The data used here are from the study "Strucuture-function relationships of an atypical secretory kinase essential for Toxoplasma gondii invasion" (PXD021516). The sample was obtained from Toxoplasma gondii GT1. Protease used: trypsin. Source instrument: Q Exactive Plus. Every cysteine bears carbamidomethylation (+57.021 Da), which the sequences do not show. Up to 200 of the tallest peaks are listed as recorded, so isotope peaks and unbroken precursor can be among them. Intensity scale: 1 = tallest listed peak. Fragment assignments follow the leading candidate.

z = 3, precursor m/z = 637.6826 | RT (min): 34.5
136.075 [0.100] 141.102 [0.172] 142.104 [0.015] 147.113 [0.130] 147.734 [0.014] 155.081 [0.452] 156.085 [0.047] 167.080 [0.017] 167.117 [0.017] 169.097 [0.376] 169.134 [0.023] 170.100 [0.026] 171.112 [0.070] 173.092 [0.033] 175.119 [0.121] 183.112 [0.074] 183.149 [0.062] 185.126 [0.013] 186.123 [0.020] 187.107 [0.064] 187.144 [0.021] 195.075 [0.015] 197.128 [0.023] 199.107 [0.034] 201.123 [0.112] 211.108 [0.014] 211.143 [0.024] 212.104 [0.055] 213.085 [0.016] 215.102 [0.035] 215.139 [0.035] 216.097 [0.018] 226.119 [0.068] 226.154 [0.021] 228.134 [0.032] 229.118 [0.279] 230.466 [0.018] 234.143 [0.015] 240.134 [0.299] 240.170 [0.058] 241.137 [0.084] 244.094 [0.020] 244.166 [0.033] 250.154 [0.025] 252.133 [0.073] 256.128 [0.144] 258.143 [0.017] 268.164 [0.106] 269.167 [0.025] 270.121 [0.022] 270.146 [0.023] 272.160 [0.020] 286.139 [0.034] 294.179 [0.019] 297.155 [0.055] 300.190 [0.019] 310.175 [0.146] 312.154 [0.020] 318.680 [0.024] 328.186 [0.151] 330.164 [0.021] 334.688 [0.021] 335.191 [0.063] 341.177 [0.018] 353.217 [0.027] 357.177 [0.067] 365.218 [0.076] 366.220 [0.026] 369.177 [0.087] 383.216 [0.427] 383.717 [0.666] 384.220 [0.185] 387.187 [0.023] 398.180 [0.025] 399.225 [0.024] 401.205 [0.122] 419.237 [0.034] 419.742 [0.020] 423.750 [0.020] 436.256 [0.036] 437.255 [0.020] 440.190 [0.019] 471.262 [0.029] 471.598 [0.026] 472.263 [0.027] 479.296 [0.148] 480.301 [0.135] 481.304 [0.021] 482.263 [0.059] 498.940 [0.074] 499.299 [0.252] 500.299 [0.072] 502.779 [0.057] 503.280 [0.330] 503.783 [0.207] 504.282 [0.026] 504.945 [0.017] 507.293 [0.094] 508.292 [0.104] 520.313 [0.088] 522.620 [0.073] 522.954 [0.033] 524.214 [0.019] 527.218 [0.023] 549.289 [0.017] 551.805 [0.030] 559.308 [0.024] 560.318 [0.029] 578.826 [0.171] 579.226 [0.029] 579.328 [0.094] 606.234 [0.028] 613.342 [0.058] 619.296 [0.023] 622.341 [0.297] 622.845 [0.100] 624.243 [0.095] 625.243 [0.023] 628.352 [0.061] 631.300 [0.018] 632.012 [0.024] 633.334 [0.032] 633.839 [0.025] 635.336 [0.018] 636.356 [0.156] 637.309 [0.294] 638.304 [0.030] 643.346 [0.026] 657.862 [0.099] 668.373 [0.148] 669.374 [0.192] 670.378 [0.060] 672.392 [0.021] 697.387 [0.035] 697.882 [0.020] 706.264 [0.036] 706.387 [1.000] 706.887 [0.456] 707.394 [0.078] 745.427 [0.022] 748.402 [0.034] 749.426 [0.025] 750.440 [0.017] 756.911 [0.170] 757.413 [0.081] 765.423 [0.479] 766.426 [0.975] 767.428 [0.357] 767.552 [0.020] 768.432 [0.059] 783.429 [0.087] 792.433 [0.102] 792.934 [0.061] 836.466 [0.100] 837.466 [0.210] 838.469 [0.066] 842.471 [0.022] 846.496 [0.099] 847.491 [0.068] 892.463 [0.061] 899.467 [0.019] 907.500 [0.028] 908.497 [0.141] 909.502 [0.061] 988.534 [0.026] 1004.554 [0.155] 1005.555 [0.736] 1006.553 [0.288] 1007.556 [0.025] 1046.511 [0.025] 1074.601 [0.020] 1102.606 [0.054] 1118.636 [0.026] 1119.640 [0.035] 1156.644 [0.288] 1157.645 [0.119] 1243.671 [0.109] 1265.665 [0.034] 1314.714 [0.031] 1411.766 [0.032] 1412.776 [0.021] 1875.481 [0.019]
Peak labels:
147.113,y1 +K
310.175,y2 +Y
520.313,y4 +PL
745.427,y7 +PGA
1156.644,y11
578.826,y11^2
1243.671,y12 +S
622.341,y12^2
1314.714,y13 +A
657.862,y13^2
1411.766,y14 +P
706.387,y14^2
756.911,y15^2 +T
792.433,y16^2 +A
229.118,b2 +LD
328.186,b3 +V
399.225,b4 +A
613.342,y12-18^2
697.387,y14-18^2
748.402,y15-17^2
783.429,y16-18^2
211.108,b2-18
482.263,b5-18
201.123,a2
300.190,a3
632.012,precursor-17^3
226.119,internal PGA
252.133,internal ATP-18
256.128,internal PAS
270.146,internal ATP
272.160,internal VAT
286.139,internal DVA
357.177,internal TPAS
387.187,internal DVAT
436.256,internal PGAPL
136.075,Y immonium
437.255,internal PGAPL iso1
579.328,y11^2 iso1
622.845,y12^2 iso1
706.887,y14^2 iso1
707.394,y14^2 iso2
757.413,y15^2 iso1
792.934,y16^2 iso1
1157.645,y11 iso1
1412.776,y14 iso1
Proposed peptides:
1. LDVATPASPASRPGAPLYK, high, 99%
Mods: none | Explained intensity: 30% | From protein: CTP synthase (TGGT1_299210, A0A125YWQ6) | Position in protein: 326-344 | Measured neutral mass: 1910.026 Da